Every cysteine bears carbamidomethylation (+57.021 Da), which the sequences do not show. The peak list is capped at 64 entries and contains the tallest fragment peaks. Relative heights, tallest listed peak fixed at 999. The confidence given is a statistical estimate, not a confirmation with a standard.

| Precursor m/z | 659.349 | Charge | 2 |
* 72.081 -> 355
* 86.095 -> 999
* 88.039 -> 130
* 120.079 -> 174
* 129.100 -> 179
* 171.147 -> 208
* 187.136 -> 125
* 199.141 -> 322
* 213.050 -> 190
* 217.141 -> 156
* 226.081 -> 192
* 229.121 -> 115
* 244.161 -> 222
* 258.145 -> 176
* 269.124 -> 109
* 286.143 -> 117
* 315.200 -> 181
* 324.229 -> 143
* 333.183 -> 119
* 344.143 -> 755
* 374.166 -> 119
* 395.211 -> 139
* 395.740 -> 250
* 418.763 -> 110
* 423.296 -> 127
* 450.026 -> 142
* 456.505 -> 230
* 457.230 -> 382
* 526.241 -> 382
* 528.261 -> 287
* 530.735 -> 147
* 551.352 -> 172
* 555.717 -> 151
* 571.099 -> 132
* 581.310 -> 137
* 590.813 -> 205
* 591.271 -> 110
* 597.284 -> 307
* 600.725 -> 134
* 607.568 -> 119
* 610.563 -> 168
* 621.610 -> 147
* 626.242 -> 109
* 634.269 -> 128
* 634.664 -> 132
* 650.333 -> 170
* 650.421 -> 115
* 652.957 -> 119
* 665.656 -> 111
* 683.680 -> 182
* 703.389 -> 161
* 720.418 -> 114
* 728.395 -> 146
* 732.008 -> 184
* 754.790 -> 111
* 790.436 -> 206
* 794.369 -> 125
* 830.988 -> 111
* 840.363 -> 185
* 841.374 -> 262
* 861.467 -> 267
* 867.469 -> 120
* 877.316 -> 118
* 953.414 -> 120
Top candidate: [Formyl]-SDLIASLTLNDK
Confidence: low
Observed mass: 1316.683 Da
Fragment assignments:
* 72.081 -> 355 (n/a)
* 86.095 -> 999 (imm L/I)
* 88.039 -> 130 (a1+)
* 120.079 -> 174 (n/a)
* 129.100 -> 179 (n/a)
* 171.147 -> 208 (n/a)
* 187.136 -> 125 (n/a)
* 199.141 -> 322 (n/a)
* 213.050 -> 190 (b2-H2O+)
* 217.141 -> 156 (n/a)
* 226.081 -> 192 (n/a)
* 229.121 -> 115 (n/a)
* 244.161 -> 222 (n/a)
* 258.145 -> 176 (n/a)
* 269.124 -> 109 (n/a)
* 286.143 -> 117 (n/a)
* 315.200 -> 181 (n/a)
* 324.229 -> 143 (n/a)
* 333.183 -> 119 (n/a)
* 344.143 -> 755 (b3+)
* 374.166 -> 119 (n/a)
* 395.211 -> 139 (n/a)
* 395.740 -> 250 (n/a)
* 418.763 -> 110 (n/a)
* 423.296 -> 127 (n/a)
* 450.026 -> 142 (n/a)
* 456.505 -> 230 (n/a)
* 457.230 -> 382 (b4+)
* 526.241 -> 382 (n/a)
* 528.261 -> 287 (b5+)
* 530.735 -> 147 (n/a)
* 551.352 -> 172 (n/a)
* 555.717 -> 151 (n/a)
* 571.099 -> 132 (n/a)
* 581.310 -> 137 (n/a)
* 590.813 -> 205 (n/a)
* 591.271 -> 110 (n/a)
* 597.284 -> 307 (b6-H2O+)
* 600.725 -> 134 (n/a)
* 607.568 -> 119 (n/a)
* 610.563 -> 168 (n/a)
* 621.610 -> 147 (n/a)
* 626.242 -> 109 (n/a)
* 634.269 -> 128 (n/a)
* 634.664 -> 132 (n/a)
* 650.333 -> 170 (parent-H2O++)
* 650.421 -> 115 (n/a)
* 652.957 -> 119 (n/a)
* 665.656 -> 111 (n/a)
* 683.680 -> 182 (n/a)
* 703.389 -> 161 (y6+)
* 720.418 -> 114 (n/a)
* 728.395 -> 146 (b7+)
* 732.008 -> 184 (n/a)
* 754.790 -> 111 (n/a)
* 790.436 -> 206 (y7+)
* 794.369 -> 125 (n/a)
* 830.988 -> 111 (n/a)
* 840.363 -> 185 (n/a)
* 841.374 -> 262 (n/a)
* 861.467 -> 267 (y8+)
* 867.469 -> 120 (n/a)
* 877.316 -> 118 (n/a)
* 953.414 -> 120 (n/a)

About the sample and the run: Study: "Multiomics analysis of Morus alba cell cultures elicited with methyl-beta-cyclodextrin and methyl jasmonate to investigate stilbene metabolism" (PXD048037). Species: Morus alba. Experimental condition: material: suspension culture cells; extract: total protein, phenol extraction, tryptic digest; treatment: control (unelicited); time: 24 h. Protease: trypsin. Which instrument and fragmentation? 6550 iFunnel Q-TOF LC/MS and CID.